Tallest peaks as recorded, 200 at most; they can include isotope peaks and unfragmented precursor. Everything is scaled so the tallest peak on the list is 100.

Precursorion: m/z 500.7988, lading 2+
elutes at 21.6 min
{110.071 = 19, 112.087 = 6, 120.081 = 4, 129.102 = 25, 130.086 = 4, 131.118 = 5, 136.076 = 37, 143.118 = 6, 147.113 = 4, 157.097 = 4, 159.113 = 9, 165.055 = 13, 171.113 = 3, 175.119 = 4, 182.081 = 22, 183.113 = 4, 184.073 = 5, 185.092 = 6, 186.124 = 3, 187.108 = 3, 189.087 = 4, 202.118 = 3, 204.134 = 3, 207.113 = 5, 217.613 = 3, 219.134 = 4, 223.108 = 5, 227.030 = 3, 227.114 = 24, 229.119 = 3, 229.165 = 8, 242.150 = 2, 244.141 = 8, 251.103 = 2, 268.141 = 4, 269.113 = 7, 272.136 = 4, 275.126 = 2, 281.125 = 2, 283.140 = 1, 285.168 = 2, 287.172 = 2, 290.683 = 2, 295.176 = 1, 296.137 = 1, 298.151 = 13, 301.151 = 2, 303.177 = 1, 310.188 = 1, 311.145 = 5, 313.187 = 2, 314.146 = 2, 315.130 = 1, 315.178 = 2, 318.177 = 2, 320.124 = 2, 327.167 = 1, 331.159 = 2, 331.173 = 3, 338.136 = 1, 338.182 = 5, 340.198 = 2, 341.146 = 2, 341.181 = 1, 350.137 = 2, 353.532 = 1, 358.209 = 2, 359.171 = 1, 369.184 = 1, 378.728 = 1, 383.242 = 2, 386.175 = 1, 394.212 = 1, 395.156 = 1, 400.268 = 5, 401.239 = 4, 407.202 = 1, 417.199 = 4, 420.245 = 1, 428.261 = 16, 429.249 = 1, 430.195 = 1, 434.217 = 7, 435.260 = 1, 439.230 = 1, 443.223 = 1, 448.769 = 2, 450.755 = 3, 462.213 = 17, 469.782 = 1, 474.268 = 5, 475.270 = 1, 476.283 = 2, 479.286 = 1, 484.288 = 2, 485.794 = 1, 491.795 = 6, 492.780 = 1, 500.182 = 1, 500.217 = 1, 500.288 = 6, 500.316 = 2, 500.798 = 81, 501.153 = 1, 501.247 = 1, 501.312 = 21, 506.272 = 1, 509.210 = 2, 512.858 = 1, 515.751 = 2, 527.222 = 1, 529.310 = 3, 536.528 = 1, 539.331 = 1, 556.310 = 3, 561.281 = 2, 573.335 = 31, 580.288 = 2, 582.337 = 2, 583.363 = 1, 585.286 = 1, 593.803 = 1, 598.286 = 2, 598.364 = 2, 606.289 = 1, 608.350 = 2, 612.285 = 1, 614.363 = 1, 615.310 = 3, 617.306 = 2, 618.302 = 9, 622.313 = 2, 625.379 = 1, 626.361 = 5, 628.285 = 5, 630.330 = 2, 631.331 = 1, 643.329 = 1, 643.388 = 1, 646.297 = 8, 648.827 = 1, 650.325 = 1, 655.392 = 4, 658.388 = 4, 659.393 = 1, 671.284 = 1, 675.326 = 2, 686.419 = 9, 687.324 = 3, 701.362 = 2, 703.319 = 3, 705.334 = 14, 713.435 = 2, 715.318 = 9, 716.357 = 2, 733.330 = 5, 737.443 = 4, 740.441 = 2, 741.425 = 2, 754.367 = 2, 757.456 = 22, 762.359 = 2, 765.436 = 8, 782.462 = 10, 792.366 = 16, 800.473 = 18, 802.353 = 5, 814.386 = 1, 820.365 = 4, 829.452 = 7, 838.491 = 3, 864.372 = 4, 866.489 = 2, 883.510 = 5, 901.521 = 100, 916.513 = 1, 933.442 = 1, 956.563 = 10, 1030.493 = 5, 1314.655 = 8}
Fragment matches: 219.134 = y2 +TV, 476.283 = y4 +TR, 573.335 = y5 +P, 287.172 = y5++, 686.419 = y6 +I, 757.456 = y7 +A, 244.141 = b2 +SR, 315.178 = b3 +A, 428.261 = b4 +I, 626.361 = b6 +PT, 782.462 = b7 +R, 883.510 = b8 +T, 358.209 = y3-NH3, 556.310 = y5-NH3, 448.769 = y8-NH3++, 227.114 = b2-NH3, 298.151 = b3-NH3, 608.350 = b6-H2O, 765.436 = b7-NH3, 866.489 = b8-NH3, 400.268 = a4, 598.364 = a6, 491.795 = p-H2O++, 500.798 = p++, 112.087 = immonium R-NH3
Sequence: SRAIPTRTV (0.99)
Modified residues: none | Chemical formula: C42H77N15O13 | Explained intensity: 28% | Bond coverage: 7 of 8 | Protein match: Eukaryotic translation initiation factor 4E-binding protein 2 (EIF4EBP2, Q13542) | Species: Homo sapiens | Order not shown by the fragments: S1-R2
Likely also present: SRSMPSSSY (2+, m/z 501.22): 182.081 = y1, 269.113 = y2, 331.173 = b3, 462.213 = b4, 646.297 = b6, 733.330 = b7, 820.365 = b8

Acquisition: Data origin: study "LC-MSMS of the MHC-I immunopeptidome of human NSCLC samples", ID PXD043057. The specimen is from Homo sapiens. Experimental condition: material: lung tumor tissue; clinical group: non-small cell lung carcinoma; extract: MHC class I immunoprecipitation (W6/32), eluted peptides. Enzyme: none (no digestion step). The mass spectrometer used for acquisition was orbitrap.